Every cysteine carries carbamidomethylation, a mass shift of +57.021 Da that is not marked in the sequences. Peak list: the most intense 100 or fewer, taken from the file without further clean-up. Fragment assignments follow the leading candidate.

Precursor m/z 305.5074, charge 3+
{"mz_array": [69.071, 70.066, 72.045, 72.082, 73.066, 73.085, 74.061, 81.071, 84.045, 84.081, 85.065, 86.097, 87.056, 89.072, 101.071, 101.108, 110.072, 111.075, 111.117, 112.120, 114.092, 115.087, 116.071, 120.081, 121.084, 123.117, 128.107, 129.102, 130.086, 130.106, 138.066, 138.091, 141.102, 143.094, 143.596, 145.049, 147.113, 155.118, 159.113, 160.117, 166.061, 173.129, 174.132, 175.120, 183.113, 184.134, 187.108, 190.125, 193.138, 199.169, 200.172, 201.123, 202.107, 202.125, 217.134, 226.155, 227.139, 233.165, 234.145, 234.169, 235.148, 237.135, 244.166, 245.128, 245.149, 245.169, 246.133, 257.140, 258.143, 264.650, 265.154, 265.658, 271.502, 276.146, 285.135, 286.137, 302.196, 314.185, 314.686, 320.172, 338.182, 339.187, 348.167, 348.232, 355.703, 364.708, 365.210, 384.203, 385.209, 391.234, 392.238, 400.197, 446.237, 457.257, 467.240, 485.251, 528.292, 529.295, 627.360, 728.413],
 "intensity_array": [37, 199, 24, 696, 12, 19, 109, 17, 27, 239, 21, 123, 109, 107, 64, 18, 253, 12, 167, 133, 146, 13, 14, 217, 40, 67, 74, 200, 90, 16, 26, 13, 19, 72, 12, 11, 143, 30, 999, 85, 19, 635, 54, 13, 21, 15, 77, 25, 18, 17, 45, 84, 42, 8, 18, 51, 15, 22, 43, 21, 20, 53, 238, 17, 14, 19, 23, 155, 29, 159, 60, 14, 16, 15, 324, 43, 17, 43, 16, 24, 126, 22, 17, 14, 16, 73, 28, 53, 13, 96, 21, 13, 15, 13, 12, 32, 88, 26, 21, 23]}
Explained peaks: y1 (147.11), y1++ (74.06), y3 (391.23), y4 (528.29), y4++ (264.65), y5 (627.36), y5++ (314.19), y6 (728.41), y6++ (364.71), b2 (187.11), y1-H2O (129.10), y1-NH3 (130.09), y6-H2O++ (355.70), a2 (159.11), int(TV-CO) (173.13), int(TV-H2O) (183.11), int(TV) (201.12), int(IM-CO) (217.13), int(VH) (237.14), int(IM) (245.13), int(TVH-H2O) (320.17), int(TVH) (338.18), Imm-V (72.08), Imm-K-NH3 (84.08), Imm-L/I (86.10), Imm-K (101.11), Imm-H (110.07), Imm-V M+1 (73.09), Imm-H M+1 (111.08), y1-H2O M+1 (130.11), a2 M+1 (160.12), int(TV-CO) M+1 (174.13), int(TV) M+1 (202.13), y4++ M+1 (265.15), y4++ M+2 (265.66), y5++ M+1 (314.69), int(TVH) M+1 (339.19), y6++ M+1 (365.21), y3 M+1 (392.24), y4 M+1 (529.30)
Plausible peptides: {"VSTVHIMK": 0.99}
Mods: none
Backbone bonds with an ion: 5 of 7
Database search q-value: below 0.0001
Precursor neutral mass: 913.500 Da
Residues the ladder does not order: V1-S2, I6-M7

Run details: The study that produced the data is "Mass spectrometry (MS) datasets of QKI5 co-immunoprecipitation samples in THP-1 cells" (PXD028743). Sample source (organism): Homo sapiens. Sample conditions: strain: THP-1; material: nuclear lysate; treatment: anti-QKI5 immunoprecipitation. Proteins were subjected to digestion with trypsin. Acquired on Q Exactive with HCD.